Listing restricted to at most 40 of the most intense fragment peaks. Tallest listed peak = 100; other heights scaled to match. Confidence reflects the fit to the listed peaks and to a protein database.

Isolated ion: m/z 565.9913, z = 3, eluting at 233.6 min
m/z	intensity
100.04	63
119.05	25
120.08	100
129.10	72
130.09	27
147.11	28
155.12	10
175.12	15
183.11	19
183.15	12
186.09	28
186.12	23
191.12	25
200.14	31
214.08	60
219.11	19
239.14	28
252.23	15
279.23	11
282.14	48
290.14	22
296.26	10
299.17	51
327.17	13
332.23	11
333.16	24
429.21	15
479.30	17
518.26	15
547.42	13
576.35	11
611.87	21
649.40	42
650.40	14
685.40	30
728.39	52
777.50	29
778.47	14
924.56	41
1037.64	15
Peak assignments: 100.04 -> b1; 120.08 -> imm. F; 129.10 -> y1-18; 130.09 -> y1-17; 147.11 -> y1; 186.09 -> a2; 186.12 -> int(KG); 191.12 -> int(FA-28); 214.08 -> b2; 219.11 -> int(FA); 299.17 -> a3; 327.17 -> b3; 332.23 -> y3; 333.16 -> int(FAN); 479.30 -> y4; 576.35 -> y10(2+); 611.87 -> y11(2+); 649.40 -> y6; 685.40 -> y12(2+); 777.50 -> y7; 924.56 -> y8; 1037.64 -> y9
Proposed peptide: (+42.01)-GNIFANLFKGLFGKK - 99%
Share of listed intensity explained: 67%; Protein's organism: Homo sapiens; Order taken from the database: G10-L11, G13-K14

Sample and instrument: In terms of species, the sample is from Homo sapiens. Sample details: material: primary fibroblasts; treatment: interleukin 1-beta; extract: cytoplasmic fraction; method: Q Exactive, data-dependent, label-free. Digest: trypsin. Peptides were fragmented with HCD.